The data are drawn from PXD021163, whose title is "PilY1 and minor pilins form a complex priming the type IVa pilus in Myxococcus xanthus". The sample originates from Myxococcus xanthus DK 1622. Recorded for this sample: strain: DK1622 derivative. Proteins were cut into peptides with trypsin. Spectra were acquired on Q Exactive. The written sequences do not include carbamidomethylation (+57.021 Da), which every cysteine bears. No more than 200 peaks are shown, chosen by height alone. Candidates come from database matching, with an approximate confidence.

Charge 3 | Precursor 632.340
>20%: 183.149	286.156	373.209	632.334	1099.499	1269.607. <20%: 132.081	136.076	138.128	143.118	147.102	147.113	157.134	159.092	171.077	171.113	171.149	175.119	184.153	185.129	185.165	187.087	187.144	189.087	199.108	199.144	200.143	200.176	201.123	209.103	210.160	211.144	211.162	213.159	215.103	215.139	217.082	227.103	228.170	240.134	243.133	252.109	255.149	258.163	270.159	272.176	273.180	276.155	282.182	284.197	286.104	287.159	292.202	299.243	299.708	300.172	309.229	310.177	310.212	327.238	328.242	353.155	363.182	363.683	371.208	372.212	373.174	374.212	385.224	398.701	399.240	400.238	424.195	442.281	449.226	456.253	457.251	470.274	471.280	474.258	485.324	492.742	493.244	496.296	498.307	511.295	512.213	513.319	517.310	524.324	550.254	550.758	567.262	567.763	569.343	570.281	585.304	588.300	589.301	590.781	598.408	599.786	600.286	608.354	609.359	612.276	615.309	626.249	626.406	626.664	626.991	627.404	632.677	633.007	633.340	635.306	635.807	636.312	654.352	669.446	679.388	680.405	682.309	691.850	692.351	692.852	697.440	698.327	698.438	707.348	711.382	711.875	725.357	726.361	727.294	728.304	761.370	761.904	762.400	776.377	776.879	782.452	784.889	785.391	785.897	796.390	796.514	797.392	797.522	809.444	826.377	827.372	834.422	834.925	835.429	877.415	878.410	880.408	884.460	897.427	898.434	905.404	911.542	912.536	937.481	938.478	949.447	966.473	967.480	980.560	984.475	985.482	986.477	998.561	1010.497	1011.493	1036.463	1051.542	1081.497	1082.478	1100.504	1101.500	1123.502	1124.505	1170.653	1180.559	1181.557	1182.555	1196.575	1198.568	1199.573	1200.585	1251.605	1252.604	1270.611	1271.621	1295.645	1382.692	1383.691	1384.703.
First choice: KVVWLAVDSTAHNTPEK (confidence 99%)
Elemental formula: C85H135N23O26
Calculated monoisotopic mass: 1893.9949 Da
From protein: Thioredoxin domain-containing protein (MXAN_0290, Q1DFK3)
Position in protein: 84-100
Organism: Myxococcus xanthus
Observed mass: 1893.998 Da
Identified fragments: 143.118 -> AV-28 internal | 147.113 -> y1 | 157.134 -> LA-28 internal | 159.092 -> imm(W) | 171.077 -> ST-18 internal | 171.113 -> AV internal | 171.149 -> VV-28 internal | 185.129 -> LA internal | 189.087 -> ST internal | 199.108 -> TP internal | 199.144 -> VV internal | 200.176 -> a2 | 209.103 -> AH internal | 210.160 -> b2-18 | 211.144 -> b2-17 | 211.162 -> b2-18 isotope | 215.103 -> VD internal | 227.103 -> PE internal | 228.170 -> b2 | 252.109 -> HN internal | 272.176 -> WL-28 internal | 273.180 -> WL-28 internal isotope | 276.155 -> y2 | 284.197 -> LAV internal | 286.156 -> VW internal | 287.159 -> VW internal isotope | 299.243 -> a3 | 300.172 -> WL internal | 309.229 -> b3-18 | 310.212 -> b3-17 | 327.238 -> b3 | 328.242 -> b3 isotope | 353.155 -> HNT internal | 363.182 -> y6^2+ | 363.683 -> y6^2+ isotope | 371.208 -> WLA internal | 372.212 -> WLA internal isotope | 373.174 -> AVDS internal | 373.209 -> y3 | 374.212 -> y3 isotope | 385.224 -> VVW internal | 398.701 -> y7^2+ | 399.240 -> VWL internal | 424.195 -> TAHN internal | 449.226 -> y8^2+ | 470.274 -> VWLA internal | 471.280 -> VWLA internal isotope | 474.258 -> y4 | 485.324 -> a4 | 492.742 -> y9^2+ | 493.244 -> y9^2+ isotope | 496.296 -> b4-17 | 498.307 -> VVWL internal | 513.319 -> b4 | 550.254 -> y10^2+ | 550.758 -> y10^2+ isotope | 588.300 -> y5 | 589.301 -> y5 isotope | 590.781 -> y11-18^2+ | 598.408 -> a5 | 599.786 -> y11^2+ | 600.286 -> y11^2+ isotope | 626.406 -> b5 | 626.664 -> precursor-17^3+ | 627.404 -> b5 isotope | 635.306 -> y12^2+ | 635.807 -> y12^2+ isotope | 636.312 -> y12^2+ 2nd isotope | 654.352 -> b12^2+ | 669.446 -> a6 | 680.405 -> b6-17 | 691.850 -> y13^2+ | 692.351 -> y13^2+ isotope | 692.852 -> y13^2+ 2nd isotope | 697.440 -> b6 | 698.438 -> b6 isotope | 707.348 -> y6-18 | 711.382 -> b13^2+ | 725.357 -> y6 | 726.361 -> y6 isotope | 761.904 -> b14^2+ | 776.377 -> y14-17^2+ | 776.879 -> y14-17^2+ isotope | 784.889 -> y14^2+ | 785.391 -> y14^2+ isotope | 785.897 -> y14^2+ 2nd isotope | 796.390 -> y7 | 796.514 -> b7 | 797.392 -> y7 isotope | 797.522 -> b7 isotope | 834.422 -> y15^2+ | 834.925 -> y15^2+ isotope | 835.429 -> y15^2+ 2nd isotope | 880.408 -> y8-17 | 911.542 -> b8 | 966.473 -> y9-18 | 967.480 -> y9-18 isotope | 980.560 -> b9-18 | 984.475 -> y9 | 985.482 -> y9 isotope | 986.477 -> y9 2nd isotope | 998.561 -> b9 | 1081.497 -> y10-18 | 1082.478 -> y10-17 | 1099.499 -> y10 | 1100.504 -> y10 isotope | 1101.500 -> y10 2nd isotope | 1170.653 -> b11 | 1180.559 -> y11-18 | 1181.557 -> y11-18 isotope | 1182.555 -> y11-18 2nd isotope | 1198.568 -> y11 | 1199.573 -> y11 isotope | 1200.585 -> y11 2nd isotope | 1251.605 -> y12-18 | 1252.604 -> y12-18 isotope | 1269.607 -> y12 | 1270.611 -> y12 isotope | 1271.621 -> y12 2nd isotope | 1382.692 -> y13 | 1383.691 -> y13 isotope | 1384.703 -> y13 2nd isotope